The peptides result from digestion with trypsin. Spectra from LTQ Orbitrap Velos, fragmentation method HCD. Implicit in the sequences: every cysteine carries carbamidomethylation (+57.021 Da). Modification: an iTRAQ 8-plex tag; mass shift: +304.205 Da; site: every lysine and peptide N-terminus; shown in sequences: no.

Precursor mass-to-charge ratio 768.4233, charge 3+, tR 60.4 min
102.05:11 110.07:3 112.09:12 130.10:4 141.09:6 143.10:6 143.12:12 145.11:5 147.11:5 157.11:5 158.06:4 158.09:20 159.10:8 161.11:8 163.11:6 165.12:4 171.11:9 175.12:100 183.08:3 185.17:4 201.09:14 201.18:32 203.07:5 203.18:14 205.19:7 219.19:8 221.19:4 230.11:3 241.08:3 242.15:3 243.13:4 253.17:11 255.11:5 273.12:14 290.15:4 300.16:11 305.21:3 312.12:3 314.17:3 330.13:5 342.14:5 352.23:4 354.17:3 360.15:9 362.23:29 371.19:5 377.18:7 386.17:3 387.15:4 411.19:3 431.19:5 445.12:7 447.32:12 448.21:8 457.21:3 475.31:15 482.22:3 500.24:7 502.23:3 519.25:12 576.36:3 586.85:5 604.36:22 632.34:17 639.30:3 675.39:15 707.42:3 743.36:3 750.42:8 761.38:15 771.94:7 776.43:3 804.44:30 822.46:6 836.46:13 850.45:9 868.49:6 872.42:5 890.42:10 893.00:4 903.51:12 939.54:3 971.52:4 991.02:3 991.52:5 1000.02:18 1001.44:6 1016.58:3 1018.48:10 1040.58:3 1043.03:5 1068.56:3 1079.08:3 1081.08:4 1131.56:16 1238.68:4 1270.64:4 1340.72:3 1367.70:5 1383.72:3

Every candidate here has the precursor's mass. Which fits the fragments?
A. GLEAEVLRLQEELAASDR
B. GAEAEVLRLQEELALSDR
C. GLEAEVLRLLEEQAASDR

Which one? A, GLEAEVLRLQEELAASDR.

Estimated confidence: high, 99%
Peak annotations:
immonium E: 102.05
immonium R-17: 112.09
y1-18: 157.11
y1-17: 158.09
y1: 175.12
int(EA-18): 183.08
int(EA): 201.09
int(SD): 203.07
int(AAS): 230.11
int(LQ): 242.15
int(LE): 243.13
y2-17: 273.12
y2: 290.15
int(AEV): 300.16
tag ion: 305.21
int(EAE-18): 312.12
int(LEA): 314.17
int(EAE): 330.13
y3-17: 360.15
b1: 362.23
int(LQE): 371.19
y3: 377.18
int(QEE): 387.15
y4-17: 431.19
a2: 447.32
y4: 448.21
b2: 475.31
int(LQEE): 500.24
y5-17: 502.23
y5: 519.25
a3: 576.36
b8^2: 586.85
b3: 604.36
y6: 632.34
b4: 675.39
b10^2: 707.42
y7-18: 743.36
y13^2: 750.42
y7: 761.38
b11^2: 771.94
b5: 804.44
b12^2: 836.46
y15^2: 850.45
y8-18: 872.42
y8: 890.42
b13^2: 893.00
b6: 903.51
y17^2: 971.52
y9-17: 1001.44
b7: 1016.58
y9: 1018.48
y10: 1131.56
y11-17: 1270.64
y12-17: 1383.72